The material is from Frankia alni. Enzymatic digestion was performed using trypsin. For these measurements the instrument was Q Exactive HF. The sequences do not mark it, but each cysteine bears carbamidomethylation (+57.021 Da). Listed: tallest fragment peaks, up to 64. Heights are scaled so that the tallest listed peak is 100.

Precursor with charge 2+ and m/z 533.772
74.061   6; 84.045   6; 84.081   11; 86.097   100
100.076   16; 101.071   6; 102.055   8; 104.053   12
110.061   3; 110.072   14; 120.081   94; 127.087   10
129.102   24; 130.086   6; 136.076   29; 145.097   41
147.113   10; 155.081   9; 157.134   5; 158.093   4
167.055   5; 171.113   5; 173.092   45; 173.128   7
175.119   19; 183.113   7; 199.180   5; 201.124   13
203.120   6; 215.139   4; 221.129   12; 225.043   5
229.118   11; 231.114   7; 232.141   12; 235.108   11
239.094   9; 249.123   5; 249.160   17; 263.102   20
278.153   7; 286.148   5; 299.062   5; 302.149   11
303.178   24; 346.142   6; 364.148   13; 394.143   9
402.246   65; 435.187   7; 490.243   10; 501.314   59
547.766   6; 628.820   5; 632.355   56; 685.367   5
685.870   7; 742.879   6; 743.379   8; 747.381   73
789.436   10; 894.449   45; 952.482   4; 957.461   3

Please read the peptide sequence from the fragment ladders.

Precursor neutral mass is 1065.529 Da (m/z 533.772, charge state 2+).

In the y series, reading runs from the C-terminus and begins at water plus a proton (19.018):
y1 175.119: +156.101 = R
y2 232.141: +57.022 = G
y3 303.178: +71.037 = A
y4 402.246: +99.068 = V
y5 501.314: +99.068 = V
y6 632.355: +131.041 = M
y7 747.381: +115.026 = D
y8 894.449: +147.068 = F
Interval from the last y ion to the full peptide (MH+): 172.09 = possibly A + T

From a start of one proton (1.007), the b ions read from the N-terminal end:
b2 173.092: +172.085 = possibly A + T
b4 435.187: +262.095 = possibly D + F, or M + M

Putting the steps together: [172.085 Da]FDMVVAGR. This is not a full sequence.

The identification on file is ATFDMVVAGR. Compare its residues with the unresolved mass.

172.085 Da is AT, whose residues add up to 172.085.
Calculated mass 1065.528 Da; observed 1065.529 Da.

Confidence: 0.99
Assignments: Imm-T at 74.06; Imm-M at 104.05; Imm-F at 120.08; a2 at 145.10; b2-H2O at 155.08; y1-NH3 at 158.09; int. VA at 171.11; b2 at 173.09; y1 at 175.12; int. MV-CO at 203.12; int. TF-CO at 221.13; int. MV at 231.11; y2 at 232.14; int. FD-CO at 235.11; int. TF at 249.12; int. FD at 263.10; y3-NH3 at 286.15; b3-H2O at 302.15; y3 at 303.18; int. DMV at 346.14; int. TFD at 364.15; int. FDM at 394.14; y4 at 402.25; b4 at 435.19; y5 at 501.31; y6 at 632.36; y7 at 747.38; y8 at 894.45